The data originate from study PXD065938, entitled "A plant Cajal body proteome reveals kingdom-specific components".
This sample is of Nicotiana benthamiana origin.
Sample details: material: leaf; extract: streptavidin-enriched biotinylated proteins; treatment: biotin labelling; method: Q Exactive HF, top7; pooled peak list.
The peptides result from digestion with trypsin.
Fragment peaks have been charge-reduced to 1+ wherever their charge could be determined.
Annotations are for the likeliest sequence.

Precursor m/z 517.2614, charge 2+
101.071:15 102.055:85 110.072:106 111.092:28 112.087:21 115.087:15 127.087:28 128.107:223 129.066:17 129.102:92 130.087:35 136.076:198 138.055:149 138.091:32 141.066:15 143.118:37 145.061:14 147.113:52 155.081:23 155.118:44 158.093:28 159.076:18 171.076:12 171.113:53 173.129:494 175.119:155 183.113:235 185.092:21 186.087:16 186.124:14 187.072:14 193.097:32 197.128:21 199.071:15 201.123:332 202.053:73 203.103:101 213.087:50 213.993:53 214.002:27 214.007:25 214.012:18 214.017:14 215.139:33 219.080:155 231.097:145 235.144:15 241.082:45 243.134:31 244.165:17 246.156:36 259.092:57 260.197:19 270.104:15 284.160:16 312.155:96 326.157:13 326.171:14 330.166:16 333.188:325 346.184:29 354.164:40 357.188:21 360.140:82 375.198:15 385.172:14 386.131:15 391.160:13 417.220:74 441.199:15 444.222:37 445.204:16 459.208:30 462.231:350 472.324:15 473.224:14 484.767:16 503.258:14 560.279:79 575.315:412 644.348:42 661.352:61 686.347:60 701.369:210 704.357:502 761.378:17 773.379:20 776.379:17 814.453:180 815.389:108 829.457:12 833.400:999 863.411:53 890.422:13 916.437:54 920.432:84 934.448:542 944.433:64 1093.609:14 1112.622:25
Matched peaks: {"immonium E": 102.06, "immonium R-NH3": 112.09, "internal-GT-H2O": 141.07, "y1-NH3": 158.09, "internal-GT": 159.08, "a2": 173.13, "y1": 175.12, "b2-H2O": 183.11, "internal-EG": 187.07, "b2": 201.12, "internal-TE-CO": 203.10, "internal-TE-H2O": 213.09, "internal-EI-CO": 215.14, "internal-TE": 231.10, "internal-EE-H2O": 241.08, "internal-EI": 243.13, "internal-EE": 259.09, "b3-H2O": 312.16, "b3": 330.17, "y3": 333.19, "internal-TEE": 360.14, "b4-H2O": 441.20, "y4-H2O": 444.22, "y4-NH3": 445.20, "b4": 459.21, "y4": 462.23, "internal-TEEI": 473.22, "y5": 575.32, "y6-H2O": 686.35, "y6": 704.36, "y7-H2O": 815.39, "y7": 833.40, "y8-H2O": 916.44, "y8": 934.45}
Leading candidate: VTEEIEGTR (near certain)
Modified residues: none | Chemical formula: C42H72N12O18 | Calculated monoisotopic mass: 1032.5088 Da | Precursor error: -0.5 ppm | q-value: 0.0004 | Neutral mass: 1032.508 Da